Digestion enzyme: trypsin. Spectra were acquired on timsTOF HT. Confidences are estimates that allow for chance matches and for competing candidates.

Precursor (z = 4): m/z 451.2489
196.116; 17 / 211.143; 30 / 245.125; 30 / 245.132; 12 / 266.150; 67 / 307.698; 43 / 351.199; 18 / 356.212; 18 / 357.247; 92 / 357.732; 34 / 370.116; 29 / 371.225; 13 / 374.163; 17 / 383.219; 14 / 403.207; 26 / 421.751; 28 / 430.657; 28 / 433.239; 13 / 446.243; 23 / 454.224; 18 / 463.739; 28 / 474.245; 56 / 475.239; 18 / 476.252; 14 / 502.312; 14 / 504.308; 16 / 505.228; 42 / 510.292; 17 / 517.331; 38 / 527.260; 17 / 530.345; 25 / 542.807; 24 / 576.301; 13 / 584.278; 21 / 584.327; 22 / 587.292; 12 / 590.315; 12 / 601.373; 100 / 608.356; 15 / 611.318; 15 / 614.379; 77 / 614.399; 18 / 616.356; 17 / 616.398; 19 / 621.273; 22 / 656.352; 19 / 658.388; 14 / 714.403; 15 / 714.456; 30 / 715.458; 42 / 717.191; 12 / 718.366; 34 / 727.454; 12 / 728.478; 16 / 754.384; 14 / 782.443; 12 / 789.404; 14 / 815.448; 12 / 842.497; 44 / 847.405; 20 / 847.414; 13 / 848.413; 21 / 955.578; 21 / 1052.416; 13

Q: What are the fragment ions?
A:
  517.331 y4
  614.379 y5
  307.698 y5^2
  842.497 y7
  421.751 y7^2
  955.578 y8
  542.807 y9^2
  616.356 y10^2
  403.207 b4
  474.245 b5
  718.366 b7
  847.414 b8
  656.352 y11-17^2
  266.150 internal PPA
  371.225 internal EIK
  505.228 internal FELD

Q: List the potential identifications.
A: AHPPAPFELDLPEIKK 0.99